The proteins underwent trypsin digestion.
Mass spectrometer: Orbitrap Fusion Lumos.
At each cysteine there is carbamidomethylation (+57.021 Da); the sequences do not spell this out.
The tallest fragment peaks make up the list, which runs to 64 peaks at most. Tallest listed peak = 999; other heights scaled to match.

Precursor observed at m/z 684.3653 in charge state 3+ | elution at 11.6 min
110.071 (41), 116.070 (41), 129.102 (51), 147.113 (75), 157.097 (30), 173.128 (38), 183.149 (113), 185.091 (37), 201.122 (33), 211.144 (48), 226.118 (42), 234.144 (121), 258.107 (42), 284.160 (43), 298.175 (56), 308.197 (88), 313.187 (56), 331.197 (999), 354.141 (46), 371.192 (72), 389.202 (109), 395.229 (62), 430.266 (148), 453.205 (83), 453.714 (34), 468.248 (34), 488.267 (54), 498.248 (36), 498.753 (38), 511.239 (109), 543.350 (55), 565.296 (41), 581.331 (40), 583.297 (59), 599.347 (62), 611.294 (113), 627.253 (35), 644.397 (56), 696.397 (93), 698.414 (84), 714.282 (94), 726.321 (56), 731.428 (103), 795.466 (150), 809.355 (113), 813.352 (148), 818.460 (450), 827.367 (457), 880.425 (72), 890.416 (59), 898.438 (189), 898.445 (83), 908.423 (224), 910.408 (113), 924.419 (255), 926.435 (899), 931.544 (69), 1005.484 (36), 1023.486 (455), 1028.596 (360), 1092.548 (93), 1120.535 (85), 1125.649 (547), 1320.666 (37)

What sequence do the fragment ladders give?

Taking the precursor at m/z 684.3653 with its charge of 3+, we get a neutral mass of 2050.074 Da.

y ions, from the C-terminus, starting at water plus a proton (19.018):
y1 147.113: +128.095 = K
y2 234.144: +87.031 = S
y3 331.197: +97.053 = P
y4 430.266: +99.069 = V
y5 543.350: +113.084 = L/I
y6 644.397: +101.047 = T
y7 731.428: +87.031 = S
y8 818.460: +87.032 = S
y9 931.544: +113.084 = L/I
y10 1028.596: +97.052 = P
y11 1125.649: +97.053 = P
Delta mass, final y ion to intact peptide (MH+): 925.43 = residues left unassigned

From the N-terminus, the b series, with one proton (1.007) as its origin:
b2 201.122: +200.115 = a mass that would fit L/I + S, or T + V
b 611.294: +410.172 = residues left unassigned
b 827.367: +216.073 = a mass that would fit D + T, or E + S
b 926.435: +99.068 = V
b 1023.486: +97.051 = P
b 1120.535: +97.049 = P
b 1320.666: +200.131 = a mass that would fit L/I + S, or T + V

From these steps alone: [200.115 Da][410.172 Da][216.073 Da]VPPLSSTLVPSK. L is written for L/I.

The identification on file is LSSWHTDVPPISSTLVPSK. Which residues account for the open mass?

200.115 = LS (calculated 200.116)
410.172 = SWH (calculated 410.170)
216.073 = TD (calculated 216.075)
Whole peptide: calculated 2050.074 Da, measured 2050.074.

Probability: 0.99
Ions assigned:
| m/z | ion |
|---|---|
| 110.07 | H immonium |
| 129.10 | y1-H2O+ |
| 147.11 | y1+ |
| 157.10 | y3-H2O++ |
| 173.13 | a2+ |
| 183.15 | int. PI-CO |
| 185.09 | int. PS |
| 201.12 | b2+ |
| 211.14 | int. PI |
| 234.14 | y2+ |
| 284.16 | int. VPS |
| 298.18 | int. PIS |
| 308.20 | int. PPI |
| 313.19 | y3-H2O+ |
| 331.20 | y3+ |
| 354.14 | int. HTD |
| 389.20 | int. ISST |
| 395.23 | int. PPIS |
| 430.27 | y4+ |
| 453.21 | int. HTDV |
| 543.35 | y5+ |
| 583.30 | a5+ |
| 611.29 | b5+ |
| 644.40 | y6+ |
| 731.43 | y7+ |
| 809.36 | b7-H2O+ |
| 818.46 | y8+ |
| 827.37 | b7+ |
| 898.44 | a8+ |
| 908.42 | b8-H2O+ |
| 926.44 | b8+ |
| 931.54 | y9+ |
| 1005.48 | b9-H2O+ |
| 1023.49 | b9+ |
| 1028.60 | y10+ |
| 1092.55 | a10+ |
| 1120.54 | b10+ |
| 1125.65 | y11+ |
| 1320.67 | b12+ |